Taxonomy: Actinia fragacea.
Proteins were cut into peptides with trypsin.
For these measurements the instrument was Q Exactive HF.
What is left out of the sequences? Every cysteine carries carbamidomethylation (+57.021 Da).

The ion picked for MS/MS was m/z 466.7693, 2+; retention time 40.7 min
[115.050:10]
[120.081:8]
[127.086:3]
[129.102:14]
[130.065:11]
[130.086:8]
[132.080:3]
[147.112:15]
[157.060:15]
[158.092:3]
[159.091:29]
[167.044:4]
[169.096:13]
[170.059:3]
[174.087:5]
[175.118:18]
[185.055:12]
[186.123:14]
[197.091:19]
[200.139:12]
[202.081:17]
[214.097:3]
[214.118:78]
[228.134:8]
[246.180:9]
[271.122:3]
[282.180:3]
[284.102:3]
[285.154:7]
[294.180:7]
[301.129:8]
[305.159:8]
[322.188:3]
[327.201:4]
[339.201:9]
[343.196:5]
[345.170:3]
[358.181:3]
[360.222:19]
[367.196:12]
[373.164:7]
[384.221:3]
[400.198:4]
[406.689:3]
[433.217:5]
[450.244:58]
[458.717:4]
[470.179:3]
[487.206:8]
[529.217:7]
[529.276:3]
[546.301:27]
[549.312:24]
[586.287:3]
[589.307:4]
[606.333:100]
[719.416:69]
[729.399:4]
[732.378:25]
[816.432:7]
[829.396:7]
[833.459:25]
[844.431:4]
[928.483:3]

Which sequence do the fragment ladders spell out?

The uncharged mass of the precursor at m/z 466.7693 (2+) is 931.524 Da.

The y-ion series, read from the C-terminus, with a start of 19.018 (water plus a proton):
y1 175.118: +156.100 = R
y2 322.188: +147.070 = F
y? 450.244: +128.056 = a gap consistent with Q, or A + G
y? 549.312: +99.068 = V
y? 606.333: +57.021 = G
y? 719.416: +113.083 = L/I
y? 833.459: +114.043 = N
The gap from the last y ion to the whole peptide (MH+) is 99.07, which corresponds to V

b fragments, read from the N-terminus, starting with one proton (1.007):
b2 214.118: +213.111 = a gap consistent with G + R, or N + V
b3 327.201: +113.083 = L/I
b4 384.221: +57.020 = G

Combined: VNLGV<128.056>FR. These steps give only the mass of each gap. Each L may be isoleucine.

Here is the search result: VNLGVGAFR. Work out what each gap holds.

GA accounts for the 128.056 gap (calc. 128.059).
The peptide's calculated mass is 931.524 Da.

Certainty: 0.99
Matched peaks:
m/z 606.333: y6+
m/z 214.118: b2+
m/z 719.416: y7+
m/z 450.244: y4+
m/z 833.459: y8+
m/z 549.312: y5+
m/z 197.091: b2-NH3+
m/z 175.118: y1+
m/z 186.123: a2+
m/z 200.139: internal NL-CO
m/z 367.196: b4-NH3+
m/z 120.081: imm(F)
m/z 305.159: y2-NH3+
m/z 228.134: internal NL
m/z 285.154: internal NLG
m/z 816.432: y8-NH3+
m/z 433.217: y4-NH3+
m/z 589.307: y6-NH3+
m/z 327.201: b3+
m/z 384.221: b4+
m/z 322.188: y2+
m/z 158.092: y1-NH3+